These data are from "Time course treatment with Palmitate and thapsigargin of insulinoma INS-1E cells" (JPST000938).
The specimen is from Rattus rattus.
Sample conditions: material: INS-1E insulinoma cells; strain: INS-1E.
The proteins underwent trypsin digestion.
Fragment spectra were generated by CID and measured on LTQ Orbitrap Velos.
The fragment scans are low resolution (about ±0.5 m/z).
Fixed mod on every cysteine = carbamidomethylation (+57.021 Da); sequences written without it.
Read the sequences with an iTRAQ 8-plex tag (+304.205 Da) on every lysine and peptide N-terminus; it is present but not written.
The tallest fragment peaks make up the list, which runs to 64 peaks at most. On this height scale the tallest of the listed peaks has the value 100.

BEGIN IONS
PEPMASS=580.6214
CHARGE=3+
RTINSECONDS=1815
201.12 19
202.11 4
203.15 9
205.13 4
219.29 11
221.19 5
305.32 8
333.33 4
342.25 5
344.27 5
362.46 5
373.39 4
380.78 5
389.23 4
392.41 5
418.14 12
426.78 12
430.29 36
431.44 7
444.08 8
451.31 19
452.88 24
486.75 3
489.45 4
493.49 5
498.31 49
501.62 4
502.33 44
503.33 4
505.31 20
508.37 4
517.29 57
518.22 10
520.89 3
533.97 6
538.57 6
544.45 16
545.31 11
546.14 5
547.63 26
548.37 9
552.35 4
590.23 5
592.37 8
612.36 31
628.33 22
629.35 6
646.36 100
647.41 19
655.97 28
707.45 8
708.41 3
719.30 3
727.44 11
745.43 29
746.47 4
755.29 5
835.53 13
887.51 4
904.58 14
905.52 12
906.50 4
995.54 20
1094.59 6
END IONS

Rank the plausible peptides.
SISDQCVESPTGR
Confidence: near certain

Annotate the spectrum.
y3 = 333.33, y4 = 430.29, y5 = 517.29, y6 = 646.36, y7 = 745.43, y7²⁺ = 373.39, b1 = 392.41, b2 = 505.31, b3 = 592.37, b4 = 707.45, b5 = 835.53, b6 = 995.54, b6²⁺ = 498.31, b7 = 1094.59, b7²⁺ = 547.63, b8²⁺ = 612.36, b9²⁺ = 655.97, y6-H2O = 628.33, y7-H2O = 727.44, y4 13C = 431.44, y5 13C = 518.22, y6 13C = 647.41, b4 13C = 708.41, y7 13C = 746.47

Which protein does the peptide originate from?
Sphingomyelin phosphodiesterase 4 (Smpd4, A0A8I6B4V4, Rattus norvegicus), residues 596 to 608.

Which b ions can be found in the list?
b1, b2, b3, b4, b5, b6, b7, b8 and b9.